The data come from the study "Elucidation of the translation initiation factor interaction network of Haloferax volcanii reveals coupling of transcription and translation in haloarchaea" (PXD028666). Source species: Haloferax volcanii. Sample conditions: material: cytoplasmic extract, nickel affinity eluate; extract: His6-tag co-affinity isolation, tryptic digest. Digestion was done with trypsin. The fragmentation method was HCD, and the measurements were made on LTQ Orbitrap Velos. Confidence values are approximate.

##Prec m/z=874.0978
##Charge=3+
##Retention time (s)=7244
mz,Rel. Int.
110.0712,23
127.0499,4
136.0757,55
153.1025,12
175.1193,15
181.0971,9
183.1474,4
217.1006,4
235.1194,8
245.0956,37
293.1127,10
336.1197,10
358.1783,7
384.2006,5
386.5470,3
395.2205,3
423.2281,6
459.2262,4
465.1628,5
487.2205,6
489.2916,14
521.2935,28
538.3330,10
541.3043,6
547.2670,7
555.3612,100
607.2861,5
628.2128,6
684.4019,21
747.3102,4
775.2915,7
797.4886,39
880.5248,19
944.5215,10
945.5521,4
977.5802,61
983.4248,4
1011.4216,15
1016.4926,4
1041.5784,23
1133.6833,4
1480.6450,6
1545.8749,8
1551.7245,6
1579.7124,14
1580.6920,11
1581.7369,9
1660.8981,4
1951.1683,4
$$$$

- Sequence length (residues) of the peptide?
  Residue count: 23.

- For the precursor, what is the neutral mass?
  2619.272 Da = 3 × (m/z − 1.00728).

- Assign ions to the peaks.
  555.3612 [y5]; 977.5802 [y9-CH4SO]; 136.0757 [immonium Y]; 797.4886 [y7]; 245.0956 [int(PM[Oxidation])]; 521.2935 [y9^2+]; 1041.5784 [y9]; 110.0712 [immonium H]; 684.4019 [y6]; 880.5248 [y8-CH4SO]; 1011.4216 [b8]; 175.1193 [y1]; 1579.7124 [b14]; 489.2916 [y9-CH4SO^2+]; 944.5215 [y8]; 336.1197 [b3]; 538.3330 [y5-NH3]; 293.1127 [int(YE)]; 1545.8749 [y15-CH4SO]; 235.1194 [int(HP)]; 775.2915 [b6]; 358.1783 [int(PM[Oxidation]L)]; 547.2670 [int(YFVH)]; 1480.6450 [b13]; 487.2205 [int(PM[Oxidation]LE)]; 384.2006 [int(FVH)]; 465.1628 [b4]; 983.4248 [a8]; 217.1006 [int(PM[Oxidation]-CO)]

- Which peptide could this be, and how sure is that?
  {"GDYEYFVHPISDGVPM[Oxidation]LEPGLLR": 0.99}